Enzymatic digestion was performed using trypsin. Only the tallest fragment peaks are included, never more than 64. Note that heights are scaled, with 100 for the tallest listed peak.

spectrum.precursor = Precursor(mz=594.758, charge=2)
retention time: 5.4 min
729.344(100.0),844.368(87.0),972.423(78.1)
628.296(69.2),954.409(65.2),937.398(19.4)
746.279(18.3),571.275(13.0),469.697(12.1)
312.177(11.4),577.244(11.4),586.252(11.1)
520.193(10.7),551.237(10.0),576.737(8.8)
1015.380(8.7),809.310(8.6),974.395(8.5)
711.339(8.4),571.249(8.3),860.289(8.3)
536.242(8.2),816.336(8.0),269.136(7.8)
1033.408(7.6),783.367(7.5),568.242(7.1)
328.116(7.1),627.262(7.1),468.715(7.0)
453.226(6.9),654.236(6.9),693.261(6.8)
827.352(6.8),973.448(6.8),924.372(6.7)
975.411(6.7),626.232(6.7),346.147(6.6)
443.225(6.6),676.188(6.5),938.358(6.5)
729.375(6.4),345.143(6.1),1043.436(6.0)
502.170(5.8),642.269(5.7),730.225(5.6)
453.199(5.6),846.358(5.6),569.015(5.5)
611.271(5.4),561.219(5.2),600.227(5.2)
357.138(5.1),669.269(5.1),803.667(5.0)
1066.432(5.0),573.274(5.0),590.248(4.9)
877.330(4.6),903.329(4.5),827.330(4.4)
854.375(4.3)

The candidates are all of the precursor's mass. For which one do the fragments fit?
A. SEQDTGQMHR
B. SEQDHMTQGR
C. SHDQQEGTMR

Option A.

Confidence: almost certain
What each peak is:
312.18,y2
328.12,b3-NH3
345.14,b3
443.23,y3
551.24,y9²⁺
561.22,b5
571.28,y4
586.25,precursor-NH3²⁺
600.23,b6-H2O
611.27,y5-NH3
628.30,y5
711.34,y6-H2O
729.34,y6
827.35,y7-NH3
844.37,y7
877.33,b8
954.41,y8-H2O
972.42,y8